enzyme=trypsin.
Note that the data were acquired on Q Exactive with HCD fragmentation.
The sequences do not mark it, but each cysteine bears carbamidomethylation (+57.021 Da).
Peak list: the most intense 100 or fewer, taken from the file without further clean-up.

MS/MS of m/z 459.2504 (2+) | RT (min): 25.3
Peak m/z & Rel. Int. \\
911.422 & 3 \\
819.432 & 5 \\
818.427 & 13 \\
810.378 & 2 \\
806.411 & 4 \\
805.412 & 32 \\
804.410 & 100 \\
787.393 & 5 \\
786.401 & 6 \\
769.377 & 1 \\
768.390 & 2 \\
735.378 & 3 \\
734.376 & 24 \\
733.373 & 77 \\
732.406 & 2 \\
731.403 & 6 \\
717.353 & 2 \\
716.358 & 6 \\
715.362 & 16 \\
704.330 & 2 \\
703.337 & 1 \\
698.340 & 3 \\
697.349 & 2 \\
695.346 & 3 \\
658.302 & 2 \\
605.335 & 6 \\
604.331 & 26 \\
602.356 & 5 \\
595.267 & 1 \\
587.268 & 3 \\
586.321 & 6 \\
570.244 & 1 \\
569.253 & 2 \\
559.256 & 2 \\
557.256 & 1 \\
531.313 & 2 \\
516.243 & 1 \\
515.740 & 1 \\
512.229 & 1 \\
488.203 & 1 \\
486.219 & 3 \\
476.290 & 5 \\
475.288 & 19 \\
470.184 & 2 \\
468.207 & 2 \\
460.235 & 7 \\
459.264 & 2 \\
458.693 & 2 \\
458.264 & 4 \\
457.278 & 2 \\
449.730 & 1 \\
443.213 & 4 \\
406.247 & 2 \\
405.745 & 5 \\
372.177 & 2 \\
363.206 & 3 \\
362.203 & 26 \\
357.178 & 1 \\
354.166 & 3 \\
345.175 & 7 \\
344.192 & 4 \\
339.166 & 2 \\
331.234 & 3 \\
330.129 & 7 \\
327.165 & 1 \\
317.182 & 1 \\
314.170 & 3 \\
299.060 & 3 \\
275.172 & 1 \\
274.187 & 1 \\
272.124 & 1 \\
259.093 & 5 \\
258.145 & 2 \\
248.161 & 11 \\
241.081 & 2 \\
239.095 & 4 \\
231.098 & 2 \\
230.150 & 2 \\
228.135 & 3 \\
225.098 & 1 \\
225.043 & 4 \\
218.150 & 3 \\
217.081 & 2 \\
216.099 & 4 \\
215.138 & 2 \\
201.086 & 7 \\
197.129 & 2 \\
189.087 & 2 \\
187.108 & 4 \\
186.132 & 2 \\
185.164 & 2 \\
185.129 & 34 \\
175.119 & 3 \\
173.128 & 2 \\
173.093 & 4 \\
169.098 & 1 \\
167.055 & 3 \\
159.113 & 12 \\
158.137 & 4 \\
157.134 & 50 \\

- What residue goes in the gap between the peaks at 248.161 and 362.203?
  The residue mass of asparagine (N) is 114.043, which matches the gap of 114.042.

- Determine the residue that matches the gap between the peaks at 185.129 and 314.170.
  Spacing 129.041 -> glutamate (E), residue mass 129.043.

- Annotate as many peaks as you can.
  248.16  y2 +TK
362.20  y3 +N
475.29  y4 +I
604.33  y5 +E
733.37  y6 +E
804.41  y7 +A
185.13  b2 +IA
314.17  b3 +E
443.21  b4 +E
230.15  y2-H2O
344.19  y3-H2O
345.18  y3-NH3
457.28  y4-H2O
586.32  y5-H2O
715.36  y6-H2O
786.40  y7-H2O
157.13  a2
173.09  internal AE-CO
201.09  internal AE
216.10  internal NT
228.14  internal IN
231.10  internal EE-CO
241.08  internal EE-H2O
259.09  internal EE
330.13  internal AEE
339.17  internal EIN-H2O
354.17  internal EEI-H2O
357.18  internal EIN
372.18  internal EEI
486.22  internal EEIN
158.14  a2 iso1
186.13  b2 iso1
363.21  y3 iso1
476.29  y4 iso1
605.34  y5 iso1
734.38  y6 iso1
735.38  y6 iso2
805.41  y7 iso1
806.41  y7 iso2

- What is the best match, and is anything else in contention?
  1. IAEEINTK, probability 99%

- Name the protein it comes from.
  ATP-dependent protease ATPase subunit HslU (hslU, O66574), residues 386 to 393.